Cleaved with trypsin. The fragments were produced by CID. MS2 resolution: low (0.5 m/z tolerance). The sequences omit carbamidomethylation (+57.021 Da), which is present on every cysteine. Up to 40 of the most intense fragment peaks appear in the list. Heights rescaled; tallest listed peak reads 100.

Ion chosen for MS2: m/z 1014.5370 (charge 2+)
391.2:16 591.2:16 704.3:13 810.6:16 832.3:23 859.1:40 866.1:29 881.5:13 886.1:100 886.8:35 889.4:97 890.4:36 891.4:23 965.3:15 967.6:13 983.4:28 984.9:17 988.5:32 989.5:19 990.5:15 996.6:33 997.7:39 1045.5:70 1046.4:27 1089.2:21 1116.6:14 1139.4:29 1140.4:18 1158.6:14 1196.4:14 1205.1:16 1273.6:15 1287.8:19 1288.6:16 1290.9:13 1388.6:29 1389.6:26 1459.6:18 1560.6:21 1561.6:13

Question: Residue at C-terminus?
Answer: Residue: lysine (K).

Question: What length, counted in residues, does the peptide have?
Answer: A total of 21 residues.

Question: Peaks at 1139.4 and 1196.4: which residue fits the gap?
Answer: The gap amounts to 57.0; the matching residue is glycine (G) at residue mass 57.0.

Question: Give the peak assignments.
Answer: {"y3": 391.2, "y5": 591.2, "y6": 704.3, "y8": 832.3, "y18^2": 886.1, "y9": 889.4, "y9 iso1": 890.4, "b10-H2O": 965.3, "b10": 983.4, "y10": 988.5, "y10 iso1": 989.5, "y11": 1045.5, "y11 iso1": 1046.4, "b12": 1139.4, "b12 iso1": 1140.4, "y12": 1158.6, "b13": 1196.4, "y13": 1273.6, "y14": 1388.6, "y14 iso1": 1389.6, "y15": 1459.6, "y16": 1560.6, "y16 iso1": 1561.6}

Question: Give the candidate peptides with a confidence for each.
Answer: AGEPITADDLGVGGALTVLMK, very strong, 99%